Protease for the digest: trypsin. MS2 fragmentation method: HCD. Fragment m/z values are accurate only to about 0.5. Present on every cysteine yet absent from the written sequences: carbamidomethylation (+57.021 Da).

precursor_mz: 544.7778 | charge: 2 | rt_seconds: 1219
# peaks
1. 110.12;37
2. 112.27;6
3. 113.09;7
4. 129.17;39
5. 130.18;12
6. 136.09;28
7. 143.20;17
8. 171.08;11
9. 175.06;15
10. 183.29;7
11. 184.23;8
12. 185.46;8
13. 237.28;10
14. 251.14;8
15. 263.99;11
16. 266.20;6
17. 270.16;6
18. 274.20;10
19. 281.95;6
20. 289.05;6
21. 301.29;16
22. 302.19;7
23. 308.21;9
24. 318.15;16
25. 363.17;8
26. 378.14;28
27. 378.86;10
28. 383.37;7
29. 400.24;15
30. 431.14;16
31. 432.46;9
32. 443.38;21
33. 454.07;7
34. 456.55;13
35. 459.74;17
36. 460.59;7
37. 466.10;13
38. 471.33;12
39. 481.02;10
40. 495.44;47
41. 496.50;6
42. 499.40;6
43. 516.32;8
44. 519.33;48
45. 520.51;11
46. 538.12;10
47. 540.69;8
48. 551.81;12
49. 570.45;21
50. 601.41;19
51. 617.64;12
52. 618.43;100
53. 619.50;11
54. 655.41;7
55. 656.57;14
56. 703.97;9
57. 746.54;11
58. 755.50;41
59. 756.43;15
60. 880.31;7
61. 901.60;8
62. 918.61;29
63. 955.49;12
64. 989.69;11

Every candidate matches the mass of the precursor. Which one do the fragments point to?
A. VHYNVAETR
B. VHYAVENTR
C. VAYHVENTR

C: VAYHVENTR.

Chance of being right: 99%
Fragment matches: 519.33 = y4, 618.43 = y5, 755.50 = y6, 918.61 = y7, 459.74 = y7 2+, 989.69 = y8, 495.44 = y8 2+, 171.08 = b2, 471.33 = b4, 570.45 = b5, 601.41 = y5-NH3, 901.60 = y7-NH3, 143.20 = a2, 443.38 = a4, 110.12 = Imm-H, 136.09 = Imm-Y, 520.51 = y4 isotope, 619.50 = y5 isotope, 756.43 = y6 isotope